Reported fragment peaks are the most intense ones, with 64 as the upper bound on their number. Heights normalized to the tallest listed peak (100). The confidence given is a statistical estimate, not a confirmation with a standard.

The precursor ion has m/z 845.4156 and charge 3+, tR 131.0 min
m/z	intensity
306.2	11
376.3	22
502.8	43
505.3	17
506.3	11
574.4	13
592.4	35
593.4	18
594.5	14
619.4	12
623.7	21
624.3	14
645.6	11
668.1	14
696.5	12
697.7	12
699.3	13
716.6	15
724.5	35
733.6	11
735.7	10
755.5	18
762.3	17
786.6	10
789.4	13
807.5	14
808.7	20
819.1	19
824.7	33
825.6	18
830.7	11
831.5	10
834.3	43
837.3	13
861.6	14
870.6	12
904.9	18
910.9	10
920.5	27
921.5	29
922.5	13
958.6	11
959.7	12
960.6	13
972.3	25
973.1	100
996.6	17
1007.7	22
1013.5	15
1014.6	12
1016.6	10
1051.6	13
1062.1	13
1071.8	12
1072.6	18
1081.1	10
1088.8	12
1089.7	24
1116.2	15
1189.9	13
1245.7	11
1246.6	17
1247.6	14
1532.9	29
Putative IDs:
  [TMT6plex]-GSAAWM[Oxidation]APEVFEGSNYSEK[TMT6plex] (confidence 90%)
Calculated monoisotopic mass: 2533.2201 Da
Precursor mass error: +1.9 ppm
Backbone bonds with an ion: 8 of 18
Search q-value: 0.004
Source protein: Mitogen-activated protein kinase kinase kinase 7 (MAP3K7, O43318)
Protein positions: 191-209
Measured neutral mass: 2533.225 Da
Fragment annotation:
376.3 → y1
505.3 → y2
592.4 → y3
755.5 → y4
1013.5 → y7
645.6 → y9(2+)
1081.1 → y17(2+)
920.5 → b7
1245.7 → b10
623.7 → b10(2+)
972.3 → b16(2+)
824.7 → b14-H2O(2+)
593.4 → y3 13C
1014.6 → y7 13C

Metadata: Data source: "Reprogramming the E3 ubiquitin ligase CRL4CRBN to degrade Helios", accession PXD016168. Sample organism: Homo sapiens. Recorded for this sample: run type: fraction series; strain: Jurkat; material: cells; health: T-cell acute lymphoblastic leukemia cell line; time: 4 hours; tmt channels: vehicle (DMSO) x3, ALV1 1 µM, ALV2 1 µM; fraction: 8. The peptides come from proteins digested with trypsin. Acquired on Orbitrap Fusion Lumos with CID. The fragment scans are low resolution (about ±0.5 m/z).